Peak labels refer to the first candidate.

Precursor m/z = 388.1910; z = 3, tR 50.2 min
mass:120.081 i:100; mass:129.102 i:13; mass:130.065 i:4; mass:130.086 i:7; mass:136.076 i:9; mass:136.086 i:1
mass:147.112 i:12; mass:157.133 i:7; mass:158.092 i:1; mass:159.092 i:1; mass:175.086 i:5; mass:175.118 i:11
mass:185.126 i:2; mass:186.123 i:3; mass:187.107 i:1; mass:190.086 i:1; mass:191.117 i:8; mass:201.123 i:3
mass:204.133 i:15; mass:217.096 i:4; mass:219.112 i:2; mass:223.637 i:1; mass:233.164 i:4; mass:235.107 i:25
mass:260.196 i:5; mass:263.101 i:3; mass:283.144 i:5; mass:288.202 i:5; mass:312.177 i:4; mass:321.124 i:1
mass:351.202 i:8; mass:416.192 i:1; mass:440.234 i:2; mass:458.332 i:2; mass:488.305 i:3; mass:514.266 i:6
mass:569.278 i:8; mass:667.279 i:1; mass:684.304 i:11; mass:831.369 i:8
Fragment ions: 175.118: y1 | 312.177: y2 | 440.234: y3 | 569.278: y4 | 684.304: y5 | 831.369: y6 | 416.192: y6^2 | 219.112: b2 | 158.092: y1-17 | 667.279: y5-17 | 191.117: a2 | 157.133: AL-28 internal | 185.126: AL internal | 235.107: FD-28 internal | 263.101: FD internal | 120.081: imm. F
Peptide call: FALFDEQHR
Certainty: 99%
Next best: none in contention
Modifications: none; Elemental formula: C53H75N15O15; Calculated mass: 1161.5567 Da; Protein: Transcription initiation factor TFIID subunit 1 (Taf1, Q80UV9); Protein positions: 1230-1238; Protein's organism: Mus musculus; Neutral mass: 1161.551 Da; Residues the ladder does not order: F1-A2

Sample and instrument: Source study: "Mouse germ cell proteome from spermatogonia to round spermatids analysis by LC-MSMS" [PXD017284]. Species sampled: Mus musculus. The sample: material: male germ cells; fraction: fraction 2. Proteolysis was carried out with trypsin. The measurements used Q Exactive HF as the mass spectrometer and HCD for fragmentation.